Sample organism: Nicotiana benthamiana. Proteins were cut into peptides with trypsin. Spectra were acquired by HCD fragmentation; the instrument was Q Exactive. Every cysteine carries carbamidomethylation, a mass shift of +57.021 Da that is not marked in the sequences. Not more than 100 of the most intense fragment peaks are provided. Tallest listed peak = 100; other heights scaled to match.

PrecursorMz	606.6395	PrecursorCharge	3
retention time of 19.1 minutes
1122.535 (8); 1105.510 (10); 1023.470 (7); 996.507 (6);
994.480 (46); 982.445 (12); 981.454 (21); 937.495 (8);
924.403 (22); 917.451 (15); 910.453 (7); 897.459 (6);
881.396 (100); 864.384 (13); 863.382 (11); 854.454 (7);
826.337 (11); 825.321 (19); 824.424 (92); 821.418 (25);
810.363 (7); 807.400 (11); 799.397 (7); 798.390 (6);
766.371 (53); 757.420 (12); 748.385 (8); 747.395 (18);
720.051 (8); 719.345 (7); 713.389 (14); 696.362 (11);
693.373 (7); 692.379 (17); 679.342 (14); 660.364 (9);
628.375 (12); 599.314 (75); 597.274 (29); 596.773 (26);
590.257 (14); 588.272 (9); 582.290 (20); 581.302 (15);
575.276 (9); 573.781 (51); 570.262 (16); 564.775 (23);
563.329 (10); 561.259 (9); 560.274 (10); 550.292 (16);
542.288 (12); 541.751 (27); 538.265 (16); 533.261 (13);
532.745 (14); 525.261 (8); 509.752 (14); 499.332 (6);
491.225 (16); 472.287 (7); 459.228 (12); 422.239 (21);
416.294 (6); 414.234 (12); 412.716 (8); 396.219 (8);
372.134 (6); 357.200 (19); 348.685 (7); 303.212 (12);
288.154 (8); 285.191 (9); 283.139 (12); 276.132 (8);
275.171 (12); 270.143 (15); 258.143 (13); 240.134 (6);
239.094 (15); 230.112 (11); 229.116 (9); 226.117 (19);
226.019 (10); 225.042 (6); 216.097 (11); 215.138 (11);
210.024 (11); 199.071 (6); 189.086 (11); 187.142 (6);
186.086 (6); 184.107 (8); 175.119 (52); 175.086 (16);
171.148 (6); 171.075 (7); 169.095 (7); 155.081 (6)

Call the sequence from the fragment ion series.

In neutral form, the 3+ precursor at m/z 606.6395 has a mass of 1816.897 Da.

y series from the C-terminal end, starting value H2O + H+ (19.018):
y2 275.171: +256.153 = a gap that fits K + Q (order open)
y3 422.239: +147.068 = F
y4 550.292: +128.053 = Q
y5 679.342: +129.050 = E
y6 766.371: +87.029 = S
y7 881.396: +115.025 = D
y8 994.480: +113.084 = L/I
y9 1122.535: +128.055 = Q
Mass difference, last y ion to MH+: 695.37 = a stretch of undetermined residues

From a start of one proton (1.007), the b ions read from the N-terminal end:
b? 285.191: +284.184 = a gap that fits K + R (order open)
b? 414.234: +129.043 = E
b? 542.288: +128.054 = Q
b? 599.314: +57.026 = G
b? 696.362: +97.048 = P
b? 824.424: +128.062 = Q
b? 937.495: +113.071 = L/I

Sequence with mass gaps: [284.184 Da]EQGPQLDSEQF[256.153 Da]. L stands for leucine or isoleucine, which have the same mass.

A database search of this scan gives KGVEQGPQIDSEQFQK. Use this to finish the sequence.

Gap 284.184 -> KGV (284.185)
Gap 256.153 -> QK (256.154)
Its calculated mass is 1816.896 Da, and the precursor gives 1816.897.

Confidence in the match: 0.99
Peak assignments: 169.10 (b2-17) | 258.14 (y2-17) | 275.17 (y2) | 283.14 (internal QGP) | 285.19 (b3) | 348.69 (b7^2) | 396.22 (b4-18) | 412.72 (b8^2) | 414.23 (b4) | 422.24 (y3) | 525.26 (b5-17) | 542.29 (b5) | 550.29 (y4) | 581.30 (b6-18) | 582.29 (b6-17) | 599.31 (b6) | 679.34 (y5) | 696.36 (b7) | 766.37 (y6) | 807.40 (b8-17) | 824.42 (b8) | 863.38 (y7-18) | 864.38 (y7-17) | 881.40 (y7) | 937.50 (b9) | 994.48 (y8) | 1105.51 (y9-17) | 1122.54 (y9)